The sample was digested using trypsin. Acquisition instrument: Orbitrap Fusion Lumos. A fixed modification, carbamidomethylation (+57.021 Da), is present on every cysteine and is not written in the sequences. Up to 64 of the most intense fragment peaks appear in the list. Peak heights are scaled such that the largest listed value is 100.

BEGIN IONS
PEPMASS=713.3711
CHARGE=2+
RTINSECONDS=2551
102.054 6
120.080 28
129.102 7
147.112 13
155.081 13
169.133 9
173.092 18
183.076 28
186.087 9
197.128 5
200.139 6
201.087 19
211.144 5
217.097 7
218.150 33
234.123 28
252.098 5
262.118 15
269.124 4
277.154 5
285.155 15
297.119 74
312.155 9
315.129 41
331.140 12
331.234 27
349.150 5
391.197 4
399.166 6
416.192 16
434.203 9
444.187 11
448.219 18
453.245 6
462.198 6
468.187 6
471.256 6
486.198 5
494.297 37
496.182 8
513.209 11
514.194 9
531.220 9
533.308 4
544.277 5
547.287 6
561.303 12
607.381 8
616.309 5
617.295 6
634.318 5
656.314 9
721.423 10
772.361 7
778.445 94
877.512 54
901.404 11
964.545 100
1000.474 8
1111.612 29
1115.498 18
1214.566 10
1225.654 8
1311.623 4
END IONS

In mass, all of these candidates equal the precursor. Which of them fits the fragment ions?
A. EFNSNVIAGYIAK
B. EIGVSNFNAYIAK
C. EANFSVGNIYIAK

Candidate C. Compare the matched b and y ions: 4 for A, 4 for B and 14 for C.

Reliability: near certain, 99%
Annotation: {"102.054": "a1", "120.080": "immonium F", "129.102": "y1-H2O", "147.112": "y1", "173.092": "a2", "183.076": "b2-H2O", "186.087": "internal AN", "200.139": "y2-H2O", "201.087": "b2", "218.150": "y2", "234.123": "internal NF-CO", "262.118": "internal NF", "277.154": "internal IY", "285.155": "internal GNI", "297.119": "b3-H2O", "315.129": "b3", "331.140": "internal NFS-H2O", "331.234": "y3", "349.150": "internal NFS", "391.197": "internal NIY", "434.203": "a4", "444.187": "b4-H2O", "448.219": "internal NFSV", "462.198": "b4", "494.297": "y4", "531.220": "b5-H2O", "607.381": "y5", "721.423": "y6", "778.445": "y7", "877.512": "y8", "964.545": "y9", "1111.612": "y10", "1225.654": "y11"}
Probable co-eluting peptide: IPVDVEYASEFR, charge 2, m/z 712.85; its peaks: b2 211.144, y6 772.361, y7 901.404, y8 1000.474, y9 1115.498, y10 1214.566, y11 1311.623